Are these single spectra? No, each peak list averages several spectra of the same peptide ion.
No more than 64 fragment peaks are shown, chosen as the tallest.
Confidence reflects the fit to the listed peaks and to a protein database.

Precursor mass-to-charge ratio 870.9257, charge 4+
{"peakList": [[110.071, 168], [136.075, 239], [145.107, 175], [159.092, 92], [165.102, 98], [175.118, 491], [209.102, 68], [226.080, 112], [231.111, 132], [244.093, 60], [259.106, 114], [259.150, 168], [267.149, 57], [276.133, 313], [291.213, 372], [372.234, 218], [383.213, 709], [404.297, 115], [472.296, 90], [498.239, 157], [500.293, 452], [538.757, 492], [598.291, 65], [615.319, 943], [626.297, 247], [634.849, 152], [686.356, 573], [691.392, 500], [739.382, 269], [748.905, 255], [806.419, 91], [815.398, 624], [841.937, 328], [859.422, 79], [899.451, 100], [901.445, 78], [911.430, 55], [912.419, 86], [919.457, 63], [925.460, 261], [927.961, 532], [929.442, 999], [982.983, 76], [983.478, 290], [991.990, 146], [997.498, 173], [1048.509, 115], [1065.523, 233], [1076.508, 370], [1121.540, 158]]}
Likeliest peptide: [+144.1021]-NLQDAENFFQFQGDADDLK[+144.1021]AWLQDAHR (almost certain, 99%)
Modifications: an iTRAQ 4-plex tag on the N-terminus and an iTRAQ 4-plex tag on K19
Elemental formula: C149[13C]6H226N42[15N]2O48
Theoretical neutral mass: 3479.6738 Da
Order not fixed by the main ion series: F9-Q10, K19-A20, A25-H26
Marked peaks:
m/z 175.118: y1
m/z 383.213: y3
m/z 498.239: y4
m/z 626.297: y5
m/z 739.382: y6
m/z 925.460: y7
m/z 634.849: y9²⁺
m/z 691.392: y10²⁺
m/z 748.905: y11²⁺
m/z 806.419: y12²⁺
m/z 841.937: y13²⁺
m/z 899.451: y14²⁺
m/z 927.961: y15²⁺
m/z 991.990: y16²⁺
m/z 1065.523: y17²⁺
m/z 259.150: b1
m/z 372.234: b2
m/z 500.293: b3
m/z 615.319: b4
m/z 686.356: b5
m/z 815.398: b6
m/z 929.442: b7
m/z 1076.508: b8
m/z 982.983: y16-H2O²⁺
m/z 983.478: y16-NH3²⁺
m/z 598.291: b4-NH3
m/z 911.430: b7-H2O
m/z 912.419: b7-NH3
m/z 472.296: a3
m/z 901.445: a7
m/z 1048.509: a8
m/z 209.102: AH internal
m/z 244.093: QD internal
m/z 276.133: FQ internal
m/z 110.071: H immonium
m/z 159.092: W immonium
m/z 145.107: cleaved tag

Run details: The biological source of the sample is Plasmodium falciparum. Ion dissociation was performed by HCD.